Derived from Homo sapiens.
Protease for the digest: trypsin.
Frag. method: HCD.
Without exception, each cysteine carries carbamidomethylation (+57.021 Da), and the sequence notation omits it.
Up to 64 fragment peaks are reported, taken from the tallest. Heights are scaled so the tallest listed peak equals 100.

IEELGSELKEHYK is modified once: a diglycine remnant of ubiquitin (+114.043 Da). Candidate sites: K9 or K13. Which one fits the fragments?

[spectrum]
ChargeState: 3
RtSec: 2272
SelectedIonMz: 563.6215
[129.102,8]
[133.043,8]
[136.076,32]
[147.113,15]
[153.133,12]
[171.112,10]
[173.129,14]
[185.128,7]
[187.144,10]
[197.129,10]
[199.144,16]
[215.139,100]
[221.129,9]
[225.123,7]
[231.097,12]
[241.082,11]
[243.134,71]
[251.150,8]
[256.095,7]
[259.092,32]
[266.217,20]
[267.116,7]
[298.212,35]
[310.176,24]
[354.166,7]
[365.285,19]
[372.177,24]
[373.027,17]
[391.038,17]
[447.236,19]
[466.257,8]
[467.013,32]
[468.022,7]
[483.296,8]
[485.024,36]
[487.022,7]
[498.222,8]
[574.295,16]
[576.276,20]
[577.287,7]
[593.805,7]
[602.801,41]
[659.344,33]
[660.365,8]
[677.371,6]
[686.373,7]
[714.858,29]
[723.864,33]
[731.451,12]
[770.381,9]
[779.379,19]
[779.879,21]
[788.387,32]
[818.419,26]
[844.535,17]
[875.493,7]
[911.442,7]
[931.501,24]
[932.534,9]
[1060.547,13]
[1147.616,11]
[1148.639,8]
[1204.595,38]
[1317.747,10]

Placement on K9 fits y2 at 310.176, y3 at 447.236 and y4 at 576.276; placement on K13 does not. The peptide is IEELGSELK[GG]EHYK; the site is K9.

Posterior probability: 99%
Annotation:
y1-18 129.102
Imm-Y 136.076
y1 147.113
int LG 171.112
a2 215.139
b2-18 225.123
int EE-28 231.097
int EE-18 241.082
b2 243.134
int EE 259.092
y2 310.176
b3-18 354.166
b3 372.177
y3 447.236
y6^2 466.257
y8^2 574.295
y4 576.276
y4+i 577.287
y9^2 602.801
y10^2 659.344
y11-18^2 714.858
y11^2 723.864
y12-18^2 779.379
y12-17^2 779.879
y12^2 788.387
y5 818.419
y6 931.501
y7 1060.547
y9 1204.595